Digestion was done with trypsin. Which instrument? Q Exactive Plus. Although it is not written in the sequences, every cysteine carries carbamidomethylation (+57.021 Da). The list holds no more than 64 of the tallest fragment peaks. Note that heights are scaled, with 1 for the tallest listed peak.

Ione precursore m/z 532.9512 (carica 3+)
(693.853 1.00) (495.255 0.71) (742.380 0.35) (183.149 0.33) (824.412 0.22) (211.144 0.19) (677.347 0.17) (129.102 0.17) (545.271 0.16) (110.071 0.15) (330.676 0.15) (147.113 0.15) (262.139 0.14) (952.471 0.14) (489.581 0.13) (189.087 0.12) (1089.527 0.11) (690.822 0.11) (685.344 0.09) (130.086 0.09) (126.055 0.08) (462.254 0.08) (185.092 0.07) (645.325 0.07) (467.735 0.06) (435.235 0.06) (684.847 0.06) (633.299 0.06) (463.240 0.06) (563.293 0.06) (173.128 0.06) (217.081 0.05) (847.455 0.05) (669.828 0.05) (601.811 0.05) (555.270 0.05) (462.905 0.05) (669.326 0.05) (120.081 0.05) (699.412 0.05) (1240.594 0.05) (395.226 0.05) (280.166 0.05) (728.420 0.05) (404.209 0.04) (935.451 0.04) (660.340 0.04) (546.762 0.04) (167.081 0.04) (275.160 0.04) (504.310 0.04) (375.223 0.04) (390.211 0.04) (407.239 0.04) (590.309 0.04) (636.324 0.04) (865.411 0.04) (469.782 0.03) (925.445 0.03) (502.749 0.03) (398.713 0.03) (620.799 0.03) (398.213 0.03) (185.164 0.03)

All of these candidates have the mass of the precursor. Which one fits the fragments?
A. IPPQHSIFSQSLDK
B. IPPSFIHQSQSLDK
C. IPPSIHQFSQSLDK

Chosen: C (IPPSIHQFSQSLDK). b and y ions matched: 13 for A, 12 for B and 16 for C.

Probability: 0.99
Fragment ions:
- y12++, 693.85
- y13+++, 495.26
- y13++, 742.38
- a2, 183.15
- y7, 824.41
- b2, 211.14
- y6, 677.35
- y1-H2O, 129.10
- y9++, 545.27
- imm H, 110.07
- y1, 147.11
- y2, 262.14
- y8, 952.47
- y9, 1089.53
- y12-NH3++, 685.34
- y1-NH3, 130.09
- y4, 462.25
- PS internal, 185.09
- y11++, 645.33
- y8-H2O++, 467.74
- PSIH internal, 435.24
- y12-H2O++, 684.85
- y12+++ M+1, 463.24
- PSIHQ internal, 563.29
- y10++, 601.81
- y12+++, 462.91
- imm F, 120.08
- b4, 395.23
- y8-NH3, 935.45
- PS-H2O internal, 167.08
- y3, 375.22
- y5, 590.31
- y11-H2O++, 636.32